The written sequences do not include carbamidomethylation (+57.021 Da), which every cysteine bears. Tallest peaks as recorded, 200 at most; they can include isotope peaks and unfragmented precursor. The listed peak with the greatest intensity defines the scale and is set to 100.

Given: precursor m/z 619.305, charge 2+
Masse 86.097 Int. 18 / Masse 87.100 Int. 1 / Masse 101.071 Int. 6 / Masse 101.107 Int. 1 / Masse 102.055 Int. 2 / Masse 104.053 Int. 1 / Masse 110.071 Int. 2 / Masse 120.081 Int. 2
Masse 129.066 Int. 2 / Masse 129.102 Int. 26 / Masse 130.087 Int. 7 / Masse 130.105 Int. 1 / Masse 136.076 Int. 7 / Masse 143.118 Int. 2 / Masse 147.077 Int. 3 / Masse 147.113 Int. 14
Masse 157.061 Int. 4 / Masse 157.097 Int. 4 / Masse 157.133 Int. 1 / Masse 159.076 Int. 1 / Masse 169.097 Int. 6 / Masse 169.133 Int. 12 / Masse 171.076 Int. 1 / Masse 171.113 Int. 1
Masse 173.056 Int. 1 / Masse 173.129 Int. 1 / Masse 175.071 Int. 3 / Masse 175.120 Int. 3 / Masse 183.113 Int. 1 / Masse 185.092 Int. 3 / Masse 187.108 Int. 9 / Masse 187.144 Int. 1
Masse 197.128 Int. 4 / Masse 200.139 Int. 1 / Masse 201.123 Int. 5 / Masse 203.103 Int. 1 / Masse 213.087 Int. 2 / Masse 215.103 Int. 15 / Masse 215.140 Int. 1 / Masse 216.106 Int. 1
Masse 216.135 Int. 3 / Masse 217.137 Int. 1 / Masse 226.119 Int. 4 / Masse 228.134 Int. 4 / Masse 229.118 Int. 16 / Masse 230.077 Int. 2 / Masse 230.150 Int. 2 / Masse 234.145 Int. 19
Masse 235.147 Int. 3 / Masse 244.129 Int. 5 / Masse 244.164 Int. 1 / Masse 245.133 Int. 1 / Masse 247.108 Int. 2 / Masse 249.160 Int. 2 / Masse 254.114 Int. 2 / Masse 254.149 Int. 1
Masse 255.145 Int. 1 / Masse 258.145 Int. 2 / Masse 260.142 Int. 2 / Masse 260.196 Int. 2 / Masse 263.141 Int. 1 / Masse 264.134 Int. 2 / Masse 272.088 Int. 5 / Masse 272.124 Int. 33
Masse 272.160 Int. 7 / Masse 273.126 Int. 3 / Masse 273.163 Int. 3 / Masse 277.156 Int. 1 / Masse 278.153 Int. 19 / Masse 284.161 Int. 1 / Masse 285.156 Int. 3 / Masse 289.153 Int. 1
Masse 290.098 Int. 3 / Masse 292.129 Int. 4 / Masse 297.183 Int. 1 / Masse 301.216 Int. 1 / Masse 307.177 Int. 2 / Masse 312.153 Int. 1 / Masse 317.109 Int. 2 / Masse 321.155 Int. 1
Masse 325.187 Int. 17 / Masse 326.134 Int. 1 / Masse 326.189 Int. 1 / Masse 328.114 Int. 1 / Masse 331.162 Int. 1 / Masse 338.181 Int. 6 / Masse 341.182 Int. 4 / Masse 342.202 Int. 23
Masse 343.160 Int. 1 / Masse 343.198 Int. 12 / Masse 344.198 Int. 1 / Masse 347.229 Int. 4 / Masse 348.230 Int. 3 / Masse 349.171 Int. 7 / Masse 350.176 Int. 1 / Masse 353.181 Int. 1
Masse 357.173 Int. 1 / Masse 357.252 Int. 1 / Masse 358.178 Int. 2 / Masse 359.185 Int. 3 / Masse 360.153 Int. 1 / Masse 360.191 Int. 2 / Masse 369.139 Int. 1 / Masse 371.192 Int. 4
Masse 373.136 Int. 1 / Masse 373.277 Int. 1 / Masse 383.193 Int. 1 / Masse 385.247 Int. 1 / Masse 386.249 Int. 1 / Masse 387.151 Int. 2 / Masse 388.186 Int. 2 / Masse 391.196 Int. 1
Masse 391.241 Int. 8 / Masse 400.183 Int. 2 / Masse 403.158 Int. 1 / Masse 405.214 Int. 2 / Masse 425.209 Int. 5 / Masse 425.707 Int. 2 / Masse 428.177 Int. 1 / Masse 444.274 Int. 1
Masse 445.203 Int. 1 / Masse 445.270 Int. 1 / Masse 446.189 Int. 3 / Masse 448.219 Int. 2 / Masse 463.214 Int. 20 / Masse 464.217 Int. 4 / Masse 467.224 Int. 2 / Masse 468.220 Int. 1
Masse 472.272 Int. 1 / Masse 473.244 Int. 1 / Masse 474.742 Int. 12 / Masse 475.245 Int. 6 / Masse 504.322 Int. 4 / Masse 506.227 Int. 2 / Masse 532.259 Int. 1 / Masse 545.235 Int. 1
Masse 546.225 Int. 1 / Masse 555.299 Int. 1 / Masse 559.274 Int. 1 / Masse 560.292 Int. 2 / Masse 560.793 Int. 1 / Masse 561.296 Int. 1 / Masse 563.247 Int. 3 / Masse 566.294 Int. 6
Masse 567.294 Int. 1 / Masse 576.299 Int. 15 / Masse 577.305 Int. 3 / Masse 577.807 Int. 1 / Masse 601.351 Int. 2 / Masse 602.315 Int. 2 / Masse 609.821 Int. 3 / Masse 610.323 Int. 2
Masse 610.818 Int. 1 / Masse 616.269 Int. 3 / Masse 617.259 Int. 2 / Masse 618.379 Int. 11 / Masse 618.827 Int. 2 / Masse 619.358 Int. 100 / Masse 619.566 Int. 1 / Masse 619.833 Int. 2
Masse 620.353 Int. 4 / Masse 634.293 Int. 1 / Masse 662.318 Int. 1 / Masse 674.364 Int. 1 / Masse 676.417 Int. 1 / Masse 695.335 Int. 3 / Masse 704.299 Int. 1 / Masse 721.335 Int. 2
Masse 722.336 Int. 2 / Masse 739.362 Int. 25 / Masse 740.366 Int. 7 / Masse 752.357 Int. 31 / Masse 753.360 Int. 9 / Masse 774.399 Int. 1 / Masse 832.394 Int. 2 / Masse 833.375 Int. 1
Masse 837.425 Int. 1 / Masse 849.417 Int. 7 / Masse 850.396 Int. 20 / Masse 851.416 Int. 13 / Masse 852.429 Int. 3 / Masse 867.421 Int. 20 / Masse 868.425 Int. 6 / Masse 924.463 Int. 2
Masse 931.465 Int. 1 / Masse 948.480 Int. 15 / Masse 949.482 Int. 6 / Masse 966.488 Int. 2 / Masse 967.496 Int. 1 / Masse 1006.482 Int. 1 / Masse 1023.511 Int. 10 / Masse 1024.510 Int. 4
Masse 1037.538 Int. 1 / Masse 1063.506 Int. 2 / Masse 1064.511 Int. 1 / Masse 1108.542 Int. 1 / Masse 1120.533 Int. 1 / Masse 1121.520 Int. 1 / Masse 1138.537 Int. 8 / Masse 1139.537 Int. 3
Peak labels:
Imm-L/I 86.097
Imm-L/I M+1 87.100
Imm-Q 101.071
Imm-K 101.107
y1-H2O 129.102
y1-NH3 130.087
y1-H2O M+1 130.105
Imm-Y 136.076
y1 147.113
int(GV) 157.097
int(DG) 173.056
a2 187.108
int(VQ-CO) 200.139
b2 215.103
b2 M+1 216.106
y2-H2O 216.135
int(VQ) 228.134
int(ND) 230.077
y2 234.145
y2 M+1 235.147
a3 244.129
a3 M+1 245.133
int(YI-CO) 249.160
b3-H2O 254.114
int(QY-CO) 264.134
b3 272.124
b3 M+1 273.126
int(YI) 277.156
int(GVQ) 285.156
int(QY) 292.129
int(NDS) 317.109
y3-H2O 331.162
int(IND) 343.160
a4 343.198
a4 M+1 344.198
y3 349.171
y3 M+1 350.176
b4-H2O 353.181
b4 371.192
int(VQY) 391.196
int(DGVQ) 400.183
int(QYI) 405.214
y7-H2O²⁺ 425.209
y7-H2O²⁺ M+1 425.707
y4-H2O 445.203
y4-NH3 446.189
int(GVQY) 448.219
y4 463.214
y4 M+1 464.217
y8-H2O²⁺ 474.742
y8-H2O²⁺ M+1 475.245
int(YIND) 506.227
y5-NH3 559.274
y5 576.299
y5 M+1 577.305
b6 662.318
y6 739.362
y6 M+1 740.366
y7-H2O 849.417
y7-NH3 850.396
y7 867.421
y7 M+1 868.425
y8-H2O 948.480
y8-H2O M+1 949.482
y8 966.488
y8 M+1 967.496
y9-NH3 1006.482
y9 1023.511
y9 M+1 1024.510
y10-H2O 1120.533
y10-NH3 1121.520
y10 1138.537
y10 M+1 1139.537
Shortlist:
1. VDGVQYINDSK (99%)
Modifications: none
Explained intensity: 48%
Cleavages seen: 10 of 10
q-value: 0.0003
Organism: Segatella baroniae
Measured neutral mass: 1236.595 Da
Residues the ladder does not order: none

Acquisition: Sample from Segatella baroniae B14. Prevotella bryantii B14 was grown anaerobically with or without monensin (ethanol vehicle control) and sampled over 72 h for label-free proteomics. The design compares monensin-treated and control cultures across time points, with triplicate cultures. Sample details: strain: B14; material: cells; medium: M2-B. The proteins had been digested by trypsin. MS/MS on Q Exactive HF, fragmentation by HCD.